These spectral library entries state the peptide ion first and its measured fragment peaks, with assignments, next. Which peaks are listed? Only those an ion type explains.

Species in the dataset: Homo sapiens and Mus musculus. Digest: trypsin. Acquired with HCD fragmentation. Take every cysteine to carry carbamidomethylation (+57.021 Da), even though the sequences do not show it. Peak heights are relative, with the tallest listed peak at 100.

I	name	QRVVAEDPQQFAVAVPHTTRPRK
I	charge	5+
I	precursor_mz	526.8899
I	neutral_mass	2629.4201
<110.071, 18> [imm(H)]
<120.081, 64> [imm(F)]
<129.102, 23> [y1-H2O]
<130.086, 16> [y1-NH3]
<147.113, 35> [y1]
<331.529, 16> [y8+++]
<354.178, 11> [int. PQQ]
<399.706, 13> [b7++]
<483.306, 20> [b4]
<488.280, 13> [y8-NH3++]
<496.790, 100> [y8++]
<546.325, 21> [y9++]
<554.339, 18> [b5]
<576.295, 14> [b10++]
<581.843, 86> [y10++]
<611.675, 11> [y16+++]
<631.380, 52> [y11++]
<666.896, 49> [y12++]
<683.384, 17> [b6]
<740.432, 30> [y13++]
<798.410, 92> [b7]
<804.458, 18> [y14++]
Estimated probability: 99%

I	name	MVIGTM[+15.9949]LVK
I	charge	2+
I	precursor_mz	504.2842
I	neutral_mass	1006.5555
<129.102, 52> [y1-H2O]
<130.086, 24> [y1-NH3]
<147.113, 39> [y1]
<203.121, 100> [a2]
<231.116, 31> [b2]
<246.182, 7> [y2]
<288.100, 8> [int. GTM[+15.9949]-H2O]
<306.112, 4> [int. GTM[+15.9949]]
<419.196, 8> [int. IGTM[+15.9949]]
<600.371, 17> [y6-CH4SO]
<664.370, 29> [y6]
<713.457, 36> [y7-CH4SO]
<777.454, 51> [y7]
<812.522, 8> [y8-CH4SO]
<876.527, 11> [y8]
Estimated probability: 99%

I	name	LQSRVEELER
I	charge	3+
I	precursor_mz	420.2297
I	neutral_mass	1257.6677
<112.087, 3> [imm(R-NH3)]
<158.093, 3> [y1-NH3]
<175.119, 22> [y1]
<225.124, 4> [b2-NH3]
<242.151, 5> [b2]
<244.142, 1> [int. SR]
<304.162, 3> [y2]
<417.246, 9> [y3]
<457.240, 2> [y7-NH3++]
<465.755, 2> [y7++]
<472.251, 2> [int. SRVE]
<500.266, 3> [y8-H2O++]
<509.269, 94> [y8++]
<528.277, 2> [y4-H2O]
<546.282, 6> [y4]
<564.294, 14> [y9-H2O++]
<564.787, 58> [y9-NH3++]
<573.299, 100> [y9++]
<675.333, 6> [y5]
<774.398, 7> [y6]
<825.418, 2> [b7-NH3]
<842.434, 2> [b7]
Estimated probability: 99%